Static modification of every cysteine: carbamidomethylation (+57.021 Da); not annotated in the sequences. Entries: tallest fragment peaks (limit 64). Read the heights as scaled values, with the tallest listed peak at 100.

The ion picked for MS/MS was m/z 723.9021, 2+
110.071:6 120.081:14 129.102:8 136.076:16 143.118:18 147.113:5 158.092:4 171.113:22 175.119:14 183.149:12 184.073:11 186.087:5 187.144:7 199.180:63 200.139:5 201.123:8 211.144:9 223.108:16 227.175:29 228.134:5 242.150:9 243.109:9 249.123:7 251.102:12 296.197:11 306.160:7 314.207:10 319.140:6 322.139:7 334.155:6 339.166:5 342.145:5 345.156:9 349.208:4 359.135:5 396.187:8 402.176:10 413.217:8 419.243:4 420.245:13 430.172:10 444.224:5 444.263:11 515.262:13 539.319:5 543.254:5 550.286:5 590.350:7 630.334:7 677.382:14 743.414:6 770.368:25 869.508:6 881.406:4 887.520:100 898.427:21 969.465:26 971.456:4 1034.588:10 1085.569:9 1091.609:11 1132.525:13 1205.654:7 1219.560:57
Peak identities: 147.11 -> y1 +K, 349.21 -> y3 +TT, 420.25 -> y4 +A, 590.35 -> y6 +GI, 677.38 -> y7 +S, 887.52 -> y9 +PL, 444.26 -> y9(2+), 1034.59 -> y10 +F, 1091.61 -> y11 +G, 1205.65 -> y12 +N, 171.11 -> b2 +GL, 242.15 -> b3 +A, 413.22 -> b5 +NG, 129.10 -> y1-H2O, 869.51 -> y9-H2O, 630.33 -> y13-NH3(2+), 339.17 -> b4-NH3, 396.19 -> b5-NH3, 543.25 -> b6-NH3, 143.12 -> a2, 243.11 -> int. ANG, 319.14 -> int. NGF, 539.32 -> int. PLSGIA, 120.08 -> immonium F
What it could be:
- GLANGFPLSGIATTK	0.99
Error: +1.3 ppm
Explained intensity: 39%
Backbone bonds with an ion: 10 of 14
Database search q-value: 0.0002
Protein match: Acetylornithine aminotransferase (A0A0F7SP53)
Taxon: Phaffia rhodozyma
Observed mass: 1445.790 Da
Residues whose order the peaks leave open: G1-L2, P7-L8, G10-I11
Apparently also in the isolation window: IISYAQGYMLMR (2+), giving 175.12 -> y1, 227.18 -> b2, 306.16 -> y2, 314.21 -> b3, 419.24 -> y3, 550.29 -> y4, 770.37 -> y6, 898.43 -> y7, 969.47 -> y8, 1132.53 -> y9, 1219.56 -> y10

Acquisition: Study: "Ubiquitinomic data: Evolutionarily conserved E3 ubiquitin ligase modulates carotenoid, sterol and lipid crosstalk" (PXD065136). The analysed material came from Phaffia rhodozyma. Recorded for this sample: strain: CBS 6938; genotype: wild type; material: cells; time: 12 h culture; extract: K-ε-GG ubiquitin remnant peptide enrichment. Proteolysis: trypsin. The instrument was Q Exactive HF-X, and the fragmentation method was HCD.